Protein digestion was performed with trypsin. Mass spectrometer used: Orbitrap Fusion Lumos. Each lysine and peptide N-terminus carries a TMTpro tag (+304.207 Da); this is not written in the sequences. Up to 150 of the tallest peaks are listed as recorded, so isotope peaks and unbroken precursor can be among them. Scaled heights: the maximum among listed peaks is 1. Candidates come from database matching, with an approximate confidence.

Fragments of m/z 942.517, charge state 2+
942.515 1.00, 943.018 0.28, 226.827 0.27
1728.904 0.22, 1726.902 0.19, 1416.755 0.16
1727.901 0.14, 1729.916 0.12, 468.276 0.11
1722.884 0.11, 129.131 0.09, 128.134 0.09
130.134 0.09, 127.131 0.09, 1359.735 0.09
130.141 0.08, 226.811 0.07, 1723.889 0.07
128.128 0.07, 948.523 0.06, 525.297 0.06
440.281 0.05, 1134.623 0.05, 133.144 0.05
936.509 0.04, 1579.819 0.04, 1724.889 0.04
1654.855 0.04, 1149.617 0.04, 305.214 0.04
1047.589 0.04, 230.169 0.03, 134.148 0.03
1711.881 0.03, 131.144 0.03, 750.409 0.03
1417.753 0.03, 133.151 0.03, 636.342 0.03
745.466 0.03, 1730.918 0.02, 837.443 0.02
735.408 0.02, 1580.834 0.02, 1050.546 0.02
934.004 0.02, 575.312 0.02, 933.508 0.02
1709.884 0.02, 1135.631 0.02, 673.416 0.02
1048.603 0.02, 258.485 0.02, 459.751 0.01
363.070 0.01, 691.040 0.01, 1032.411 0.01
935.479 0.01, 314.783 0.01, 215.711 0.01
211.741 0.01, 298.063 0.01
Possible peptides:
* YGPQSVGGVVNFVTR (confident, 99%)
Formula: C79[13C]7H135N21[15N]2O24
Explained intensity: 63%
Bonds covered: 8 of 14
Measured neutral mass: 1883.019 Da
Order not fixed by the main ion series: P3-Q4, N11-R15
Labelled peaks: 636.34: y5, 735.41: y6, 948.52: y9, 1047.59: y10, 1134.62: y11, 1359.74: y13, 1416.76: y14, 468.28: b1, 525.30: b2, 750.41: b4, 837.44: b5, 936.51: b6, 1050.55: b8, 1149.62: b9, 440.28: a1, 933.51: parent-18^2, 942.52: parent^2, 305.21: cleaved tag, 127.13: tag reporter, 128.13: tag reporter, 128.13: tag reporter, 129.13: tag reporter, 130.13: tag reporter, 130.14: tag reporter, 131.14: tag reporter, 133.14: tag reporter, 133.15: tag reporter, 134.15: tag reporter, 934.00: parent-18^2+i, 943.02: parent^2+i, 1135.63: y11+i, 1417.75: y14+i